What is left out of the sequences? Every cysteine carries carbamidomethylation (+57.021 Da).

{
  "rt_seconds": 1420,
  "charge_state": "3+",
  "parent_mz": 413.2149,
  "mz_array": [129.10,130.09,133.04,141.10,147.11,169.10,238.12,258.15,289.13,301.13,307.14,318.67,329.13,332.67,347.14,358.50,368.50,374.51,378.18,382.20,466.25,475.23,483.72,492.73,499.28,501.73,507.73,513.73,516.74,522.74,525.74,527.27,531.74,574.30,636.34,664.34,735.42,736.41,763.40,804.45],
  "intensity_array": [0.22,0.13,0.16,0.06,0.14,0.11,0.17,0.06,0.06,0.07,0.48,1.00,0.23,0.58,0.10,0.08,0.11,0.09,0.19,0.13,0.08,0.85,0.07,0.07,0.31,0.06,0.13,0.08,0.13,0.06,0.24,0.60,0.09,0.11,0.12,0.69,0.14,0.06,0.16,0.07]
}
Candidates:
#1 RPCLHVPACK - 99%
Modified residues: only the fixed ones
Formula: C52H88N18O13S2
Theoretical neutral mass: 1236.6220 Da
Share of listed intensity explained: 67%
Cleavages seen: 6 of 9
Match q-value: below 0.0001
Protein: Properdin (CFP, P27918)
Measured neutral mass: 1236.623 Da
Residues the ladder does not order: R1-L4
Peak labels: 129.10 y1-H2O, 130.09 y1-NH3, 133.04 imm C(cam), 141.10 PA-CO internal, 147.11 y1, 169.10 PA internal, 238.12 y4 2+, 289.13 y2-H2O, 307.14 y2, 329.13 PAC internal, 332.67 b5 2+, 378.18 y3, 382.20 b6 2+, 466.25 b8 2+, 475.23 y4, 499.28 a4, 527.27 b4, 574.30 y5, 636.34 a5, 664.34 b5, 763.40 b6

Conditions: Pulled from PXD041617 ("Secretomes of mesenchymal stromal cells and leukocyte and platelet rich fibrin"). The sample originates from Homo sapiens. Conditions of this sample: material: L-PRF conditioned medium; extract: conditioned medium, 3 kDa ultrafiltration. The proteins underwent trypsin digestion. Recorded with HCD fragmentation (instrument: LTQ Orbitrap Elite).